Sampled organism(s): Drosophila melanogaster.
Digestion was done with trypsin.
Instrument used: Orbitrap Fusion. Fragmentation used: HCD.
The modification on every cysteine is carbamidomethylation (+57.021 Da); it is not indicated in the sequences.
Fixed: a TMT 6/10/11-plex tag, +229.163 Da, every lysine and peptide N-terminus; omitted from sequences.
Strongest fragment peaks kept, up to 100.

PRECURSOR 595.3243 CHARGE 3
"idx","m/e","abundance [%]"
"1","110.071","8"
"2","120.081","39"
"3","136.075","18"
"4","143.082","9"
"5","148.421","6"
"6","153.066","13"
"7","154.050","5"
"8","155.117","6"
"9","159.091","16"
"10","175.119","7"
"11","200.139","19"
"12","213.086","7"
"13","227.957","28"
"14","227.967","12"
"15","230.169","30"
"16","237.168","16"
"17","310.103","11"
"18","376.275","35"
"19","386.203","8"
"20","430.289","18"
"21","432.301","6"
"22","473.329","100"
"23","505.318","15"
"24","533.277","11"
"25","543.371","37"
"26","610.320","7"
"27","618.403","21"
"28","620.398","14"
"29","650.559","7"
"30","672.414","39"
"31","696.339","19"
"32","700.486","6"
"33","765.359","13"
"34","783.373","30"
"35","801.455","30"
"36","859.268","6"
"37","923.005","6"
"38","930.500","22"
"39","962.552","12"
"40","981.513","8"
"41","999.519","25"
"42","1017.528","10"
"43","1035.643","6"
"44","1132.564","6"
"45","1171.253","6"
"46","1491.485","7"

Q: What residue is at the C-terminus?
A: Lysine, i.e. K.

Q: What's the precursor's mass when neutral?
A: 1782.951 Da, the result of (m/z minus 1.00728) times 3.

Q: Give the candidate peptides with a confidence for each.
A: SILEEESM(ox)FPK [confident]

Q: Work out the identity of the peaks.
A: 376.28 -> y(1) | 473.33 -> y(2) | 237.17 -> y(2)²⁺ | 620.40 -> y(3) | 430.29 -> b(2) | 543.37 -> b(3) | 672.41 -> b(4) | 801.46 -> b(5) | 930.50 -> b(6) | 1017.53 -> b(7) | 999.52 -> b(7)-H2O | 120.08 -> imm. F | 230.17 -> whole tag

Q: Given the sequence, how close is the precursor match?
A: The theoretical m/z is 595.3233, which gives an error of +1.8 ppm.

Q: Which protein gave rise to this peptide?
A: Myosin heavy chain, muscle (Mhc, P05661), residues 531 to 541 (not unique: other genes encoding it, 2).